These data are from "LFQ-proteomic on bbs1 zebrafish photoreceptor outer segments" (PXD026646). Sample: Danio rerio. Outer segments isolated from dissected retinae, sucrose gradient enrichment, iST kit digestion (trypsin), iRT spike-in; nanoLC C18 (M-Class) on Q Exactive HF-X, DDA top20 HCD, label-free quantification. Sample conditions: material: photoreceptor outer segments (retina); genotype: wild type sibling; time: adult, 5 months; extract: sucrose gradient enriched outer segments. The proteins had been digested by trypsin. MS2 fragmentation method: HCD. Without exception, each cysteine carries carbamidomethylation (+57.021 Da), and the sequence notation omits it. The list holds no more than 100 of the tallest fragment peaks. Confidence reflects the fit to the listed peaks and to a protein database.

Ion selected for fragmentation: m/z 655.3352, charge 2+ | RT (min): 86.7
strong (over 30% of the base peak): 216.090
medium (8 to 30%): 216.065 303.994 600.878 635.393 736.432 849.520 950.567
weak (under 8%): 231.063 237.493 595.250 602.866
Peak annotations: 635.393 y(5) | 736.432 y(6) | 849.520 y(7) | 950.567 y(8) | 231.063 b(2)
Candidate: DDETLTAYLLR
Est. probability: 99%
Modified residues: none | Elemental formula: C57H92N14O21 | Calculated monoisotopic mass: 1308.6561 Da | Share of listed intensity explained: 27% | Cleavages seen: 5 of 10 | Species: Danio rerio